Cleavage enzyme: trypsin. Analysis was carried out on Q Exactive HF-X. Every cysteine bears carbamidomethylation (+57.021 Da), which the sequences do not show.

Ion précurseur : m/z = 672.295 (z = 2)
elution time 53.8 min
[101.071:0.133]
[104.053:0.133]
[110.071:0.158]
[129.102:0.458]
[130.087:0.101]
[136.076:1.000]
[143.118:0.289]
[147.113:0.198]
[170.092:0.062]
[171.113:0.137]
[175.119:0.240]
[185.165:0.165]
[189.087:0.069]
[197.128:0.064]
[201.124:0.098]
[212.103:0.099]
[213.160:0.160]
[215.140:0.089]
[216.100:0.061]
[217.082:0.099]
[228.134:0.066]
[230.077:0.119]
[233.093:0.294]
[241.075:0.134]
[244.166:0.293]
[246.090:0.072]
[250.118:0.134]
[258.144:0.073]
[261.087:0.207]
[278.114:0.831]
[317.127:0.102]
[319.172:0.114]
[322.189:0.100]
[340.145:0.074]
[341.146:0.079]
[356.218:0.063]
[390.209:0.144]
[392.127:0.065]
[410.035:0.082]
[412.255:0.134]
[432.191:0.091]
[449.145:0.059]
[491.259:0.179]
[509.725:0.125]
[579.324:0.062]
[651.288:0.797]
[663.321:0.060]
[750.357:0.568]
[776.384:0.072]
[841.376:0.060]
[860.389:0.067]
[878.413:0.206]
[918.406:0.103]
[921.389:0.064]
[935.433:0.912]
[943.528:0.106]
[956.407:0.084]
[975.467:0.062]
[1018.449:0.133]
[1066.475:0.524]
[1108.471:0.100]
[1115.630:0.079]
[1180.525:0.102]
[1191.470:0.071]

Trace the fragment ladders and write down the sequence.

The precursor ion (m/z 672.295, charge 2+) has a neutral mass of 1342.575 Da.

y series | from C-terminus | start H2O + H+ (19.018):
y1 175.119: +156.101 = R
y3 319.172: +144.053 = a gap that could be G + S
y4 390.209: +71.037 = A
y5 491.259: +101.050 = T
y6 651.288: +160.029 = C(+57.02)
y7 750.357: +99.069 = V
y8 878.413: +128.056 = Q
y9 935.433: +57.020 = G
y10 1066.475: +131.042 = M
y11 1180.525: +114.050 = N
Step from the final y ion to the whole peptide (MH+): 163.06 = Y

So far the sequence reads YNMGQVCTA[144.053 Da]R, with masses in place of the unread parts.

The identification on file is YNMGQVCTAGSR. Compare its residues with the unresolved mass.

Gap 144.053 -> GS (144.053)
Whole peptide: calculated 1342.576 Da, measured 1342.575.

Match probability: 0.99
Peak annotations:
  175.12 y(1)
  319.17 y(3)
  390.21 y(4)
  491.26 y(5)
  651.29 y(6)
  750.36 y(7)
  878.41 y(8)
  935.43 y(9)
  1066.48 y(10)
  1180.53 y(11)
  278.11 b(2)
  918.41 y(9)-NH3
  261.09 b(2)-NH3
  392.13 b(3)-NH3
  449.15 b(4)-NH3
  250.12 a(2)
  216.10 internal AGS
  228.13 internal QV
  246.09 internal NM
  317.13 internal MGQ
  432.19 internal VCTA
  101.07 immonium Q
  104.05 immonium M
  136.08 immonium Y